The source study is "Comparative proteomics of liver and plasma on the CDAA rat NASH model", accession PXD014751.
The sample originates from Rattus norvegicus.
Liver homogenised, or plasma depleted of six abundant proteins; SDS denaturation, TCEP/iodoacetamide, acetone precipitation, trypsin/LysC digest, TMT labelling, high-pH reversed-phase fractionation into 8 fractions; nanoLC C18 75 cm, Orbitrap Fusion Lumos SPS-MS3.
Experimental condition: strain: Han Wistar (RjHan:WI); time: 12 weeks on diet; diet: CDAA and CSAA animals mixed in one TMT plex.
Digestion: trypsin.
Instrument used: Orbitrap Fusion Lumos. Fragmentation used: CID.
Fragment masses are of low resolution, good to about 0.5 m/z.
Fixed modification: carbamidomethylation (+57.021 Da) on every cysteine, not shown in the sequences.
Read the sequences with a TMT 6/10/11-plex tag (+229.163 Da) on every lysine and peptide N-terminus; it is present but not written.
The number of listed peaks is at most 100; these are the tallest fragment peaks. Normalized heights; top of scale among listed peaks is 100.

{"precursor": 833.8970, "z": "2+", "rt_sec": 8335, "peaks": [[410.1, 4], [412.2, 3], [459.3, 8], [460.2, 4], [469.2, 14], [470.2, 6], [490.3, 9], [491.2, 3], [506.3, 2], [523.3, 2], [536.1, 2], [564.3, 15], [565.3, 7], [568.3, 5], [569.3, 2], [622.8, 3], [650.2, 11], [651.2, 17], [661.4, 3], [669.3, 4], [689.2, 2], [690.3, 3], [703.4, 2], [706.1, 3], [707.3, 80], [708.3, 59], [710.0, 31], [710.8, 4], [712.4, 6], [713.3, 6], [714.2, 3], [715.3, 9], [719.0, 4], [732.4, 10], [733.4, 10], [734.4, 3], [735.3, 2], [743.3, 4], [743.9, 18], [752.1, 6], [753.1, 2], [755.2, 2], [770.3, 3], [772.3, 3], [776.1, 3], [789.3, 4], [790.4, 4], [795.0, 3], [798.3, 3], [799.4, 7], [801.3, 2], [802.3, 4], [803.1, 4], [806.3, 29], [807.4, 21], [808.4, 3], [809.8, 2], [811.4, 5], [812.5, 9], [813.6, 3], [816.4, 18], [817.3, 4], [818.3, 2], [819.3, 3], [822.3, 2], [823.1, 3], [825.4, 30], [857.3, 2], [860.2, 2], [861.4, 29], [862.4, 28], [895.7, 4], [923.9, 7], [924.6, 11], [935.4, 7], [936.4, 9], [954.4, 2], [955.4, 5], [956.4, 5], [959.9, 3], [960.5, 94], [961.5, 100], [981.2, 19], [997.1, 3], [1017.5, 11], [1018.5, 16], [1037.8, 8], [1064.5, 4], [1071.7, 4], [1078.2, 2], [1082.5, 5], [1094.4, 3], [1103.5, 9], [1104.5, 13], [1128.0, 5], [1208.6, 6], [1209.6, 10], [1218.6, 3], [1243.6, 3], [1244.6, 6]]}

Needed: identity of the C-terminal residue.
Tyrosine [Y].

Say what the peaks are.
b3 = 564.3, b3 13C = 565.3, y6 = 650.2, b4 = 661.4, y7-NH3 = 690.3, y7 = 707.3, b5-NH3 = 715.3, b5 = 732.4, y8-NH3 = 789.3, y8 = 806.3, b6 = 861.4, y9 = 935.4, b7 = 960.5, b8 = 1017.5, y11 = 1103.5, b10 = 1243.6

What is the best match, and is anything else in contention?
  GYNPAEVGPEGQGY (prob. 0.99)

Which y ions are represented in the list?
y6, y7, y8, y9 and y11.